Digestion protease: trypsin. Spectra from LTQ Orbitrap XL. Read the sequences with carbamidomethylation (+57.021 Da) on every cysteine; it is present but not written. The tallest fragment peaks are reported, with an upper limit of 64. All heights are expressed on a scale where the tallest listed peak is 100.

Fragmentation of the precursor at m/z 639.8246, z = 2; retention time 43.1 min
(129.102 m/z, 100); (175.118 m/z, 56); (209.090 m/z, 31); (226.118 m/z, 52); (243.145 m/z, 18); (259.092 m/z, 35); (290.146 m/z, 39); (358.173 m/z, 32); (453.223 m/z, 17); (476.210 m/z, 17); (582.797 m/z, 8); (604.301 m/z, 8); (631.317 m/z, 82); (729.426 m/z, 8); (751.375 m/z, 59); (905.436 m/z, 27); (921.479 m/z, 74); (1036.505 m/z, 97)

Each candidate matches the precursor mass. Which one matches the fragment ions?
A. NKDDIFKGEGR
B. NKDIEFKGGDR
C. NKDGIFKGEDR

Best fit: C
Matched b and y ion counts: 6 for A, 7 for B and 9 for C.

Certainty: 0.99
Ions assigned:
175.118 → y1+
226.118 → b2-NH3+
243.145 → b2+
290.146 → y2+
358.173 → b3+
476.210 → y4+
604.301 → y5+
631.317 → precursor-NH3++
751.375 → y6+
921.479 → y8+
1036.505 → y9+